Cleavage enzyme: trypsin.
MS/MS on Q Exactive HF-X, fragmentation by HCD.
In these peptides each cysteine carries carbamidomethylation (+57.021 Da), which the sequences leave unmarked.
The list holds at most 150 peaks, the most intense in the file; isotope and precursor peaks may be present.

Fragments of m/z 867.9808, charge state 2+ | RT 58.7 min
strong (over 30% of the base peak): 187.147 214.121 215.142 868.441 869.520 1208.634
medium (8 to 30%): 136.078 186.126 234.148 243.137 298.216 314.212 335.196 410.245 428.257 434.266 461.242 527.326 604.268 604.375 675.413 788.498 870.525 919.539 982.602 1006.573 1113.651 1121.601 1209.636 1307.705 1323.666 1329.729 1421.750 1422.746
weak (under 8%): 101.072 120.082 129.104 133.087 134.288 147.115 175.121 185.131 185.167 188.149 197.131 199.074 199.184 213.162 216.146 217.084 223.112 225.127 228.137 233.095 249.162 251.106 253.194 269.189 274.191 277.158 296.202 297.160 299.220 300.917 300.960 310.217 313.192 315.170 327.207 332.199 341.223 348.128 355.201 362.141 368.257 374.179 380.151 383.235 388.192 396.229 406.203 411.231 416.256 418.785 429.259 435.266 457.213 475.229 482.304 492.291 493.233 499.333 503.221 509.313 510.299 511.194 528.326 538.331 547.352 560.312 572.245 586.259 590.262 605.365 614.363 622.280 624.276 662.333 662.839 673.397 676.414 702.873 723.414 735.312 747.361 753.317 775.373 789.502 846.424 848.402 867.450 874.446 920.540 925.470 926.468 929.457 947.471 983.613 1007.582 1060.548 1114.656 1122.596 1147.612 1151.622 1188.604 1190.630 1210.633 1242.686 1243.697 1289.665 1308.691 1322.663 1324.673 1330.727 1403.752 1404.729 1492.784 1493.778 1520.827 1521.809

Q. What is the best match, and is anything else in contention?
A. TLVNVSDSMIAGIVTSK 0.99

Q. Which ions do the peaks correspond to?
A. 215.14 (b2) | 1208.63 (y12) | 187.15 (a2) | 214.12 (internal VN) | 1421.75 (y14) | 1209.64 (y12 iso1) | 675.41 (y7) | 434.27 (y4) | 428.26 (b4) | 527.33 (b5) | 604.38 (y6) | 335.20 (y3) | 314.21 (b3) | 1121.60 (y11) | 1006.57 (y10) | 1307.71 (y13) | 788.50 (y8) | 186.13 (internal VN-CO) | 1422.75 (y14 iso1) | 410.25 (b4-H2O) | 919.54 (y9) | 234.15 (y2) | 510.30 (b5-NH3) | 313.19 (internal VNV) | 1520.83 (y15) | 185.13 (internal IA) | 1122.60 (y11 iso1) | 411.23 (b4-NH3) | 499.33 (a5) | 147.12 (y1) | 509.31 (b5-H2O) | 129.10 (y1-H2O) | 197.13 (b2-H2O) | 216.15 (b2 iso1) | 676.41 (y7 iso1) | 1007.58 (y10 iso1) | 1190.63 (y12-H2O) | 947.47 (b9) | 341.22 (internal AGIV) | 435.27 (y4 iso1) | 547.35 (y5) | 1404.73 (y14-NH3) | 1210.63 (y12 iso2) | 429.26 (b4 iso1) | 789.50 (y8 iso1) | 327.21 (internal LVN) | 929.46 (b9-H2O) | 185.17 (internal LV-CO) | 296.20 (b3-H2O) | 416.26 (y4-H2O) | 920.54 (y9 iso1) | 213.16 (internal LV) | 528.33 (b5 iso1) | 1188.60 (b12) | 614.36 (b6) | 1060.55 (b10) | 188.15 (a2 iso1)
Further peaks fit a co-eluting peptide: EIYSEMLPVLVEGQK, charge 2, m/z 867.96; its peaks: 243.14 (b2) | 332.20 (y3) | 406.20 (b3) | 461.24 (y4) | 493.23 (b4) | 560.31 (y5) | 622.28 (b5) | 673.40 (y6) | 753.32 (b6) | 869.52 (y8) | 982.60 (y9) | 1113.65 (y10) | 1242.69 (y11) | 1329.73 (y12) | 1492.78 (y13)